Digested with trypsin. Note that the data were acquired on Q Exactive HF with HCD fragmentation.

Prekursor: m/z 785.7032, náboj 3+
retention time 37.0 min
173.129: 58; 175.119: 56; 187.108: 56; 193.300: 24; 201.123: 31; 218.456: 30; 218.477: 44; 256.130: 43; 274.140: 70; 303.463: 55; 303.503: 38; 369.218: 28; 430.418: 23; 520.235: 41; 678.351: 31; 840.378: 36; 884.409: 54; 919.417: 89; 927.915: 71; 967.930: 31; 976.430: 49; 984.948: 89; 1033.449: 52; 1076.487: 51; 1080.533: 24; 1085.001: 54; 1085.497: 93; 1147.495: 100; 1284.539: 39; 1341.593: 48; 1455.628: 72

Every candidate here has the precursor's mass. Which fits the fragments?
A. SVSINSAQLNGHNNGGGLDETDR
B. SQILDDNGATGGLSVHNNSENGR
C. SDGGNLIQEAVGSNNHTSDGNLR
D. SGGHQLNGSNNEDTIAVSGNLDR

SVSINSAQLNGHNNGGGLDETDR, listed as A. Count of matched b and y ions: 14 for A, 1 for B, 1 for C and 1 for D.

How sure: 99%
Peak identities:
175.119	y1 +R
520.235	y4 +ETD
919.417	y9
1033.449	y10 +N
1147.495	y11 +N
1284.539	y12 +H
1341.593	y13 +G
1455.628	y14 +N
884.409	y17 2+ +AQL
927.915	y18 2+ +S
984.948	y19 2+ +N
1085.001	y21 2+ +SI
187.108	b2 +SV
274.140	b3 +S
840.378	y16-NH3 2+
976.430	y19-NH3 2+
1076.487	y21-NH3 2+
256.130	b3-H2O
369.218	b4-H2O
173.129	internal SI-CO
201.123	internal SI
1085.497	y21 2+ isotope